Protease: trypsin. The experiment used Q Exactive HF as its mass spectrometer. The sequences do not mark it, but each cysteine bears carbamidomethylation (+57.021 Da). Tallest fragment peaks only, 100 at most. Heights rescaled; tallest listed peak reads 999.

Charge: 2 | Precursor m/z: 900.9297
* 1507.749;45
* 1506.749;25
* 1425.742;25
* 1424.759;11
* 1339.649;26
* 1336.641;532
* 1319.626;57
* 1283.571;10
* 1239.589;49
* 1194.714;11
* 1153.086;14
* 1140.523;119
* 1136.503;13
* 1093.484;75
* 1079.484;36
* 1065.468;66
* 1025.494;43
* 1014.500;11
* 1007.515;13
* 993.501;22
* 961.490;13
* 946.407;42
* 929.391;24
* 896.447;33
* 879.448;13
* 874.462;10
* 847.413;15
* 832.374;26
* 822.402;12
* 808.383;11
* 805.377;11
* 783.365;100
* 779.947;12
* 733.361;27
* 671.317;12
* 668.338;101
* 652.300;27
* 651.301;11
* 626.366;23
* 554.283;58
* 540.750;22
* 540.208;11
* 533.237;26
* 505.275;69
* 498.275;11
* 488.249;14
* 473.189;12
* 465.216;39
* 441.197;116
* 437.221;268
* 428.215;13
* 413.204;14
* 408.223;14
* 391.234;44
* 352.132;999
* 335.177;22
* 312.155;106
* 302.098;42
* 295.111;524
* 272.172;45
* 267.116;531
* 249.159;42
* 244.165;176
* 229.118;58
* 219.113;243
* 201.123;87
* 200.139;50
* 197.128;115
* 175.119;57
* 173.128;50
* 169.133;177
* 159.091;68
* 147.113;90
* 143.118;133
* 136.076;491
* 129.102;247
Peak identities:
y1: 147.113
y2: 244.165
y3: 391.234
y4: 505.275
y5: 668.338
y6: 783.365
y7: 896.447
y8: 1025.494
y9: 1140.523
y10: 1239.589
y11: 1336.641
y13: 1506.749
b2: 295.111
b3: 352.132
b4: 465.216
y1-H2O: 129.102
y4-NH3: 488.249
y11-NH3: 1319.626
a2: 267.116
a4: 437.221
internal-PV-CO: 169.133
internal-PV: 197.128
internal-ID-CO: 201.123
internal-ID: 229.118
internal-PVD: 312.155
internal-PVDE: 441.197
internal-DEID: 473.189
internal-DYNF: 540.208
internal-PVDEI: 554.283
Y immonium: 136.076
y13 M+1: 1507.749
What it could be: {"YMGIPVDEIDYNFPK": "very high"}
Mods: none; Mass error: +0.5 ppm; Intensity explained: 78%; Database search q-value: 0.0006; Neutral mass: 1799.845 Da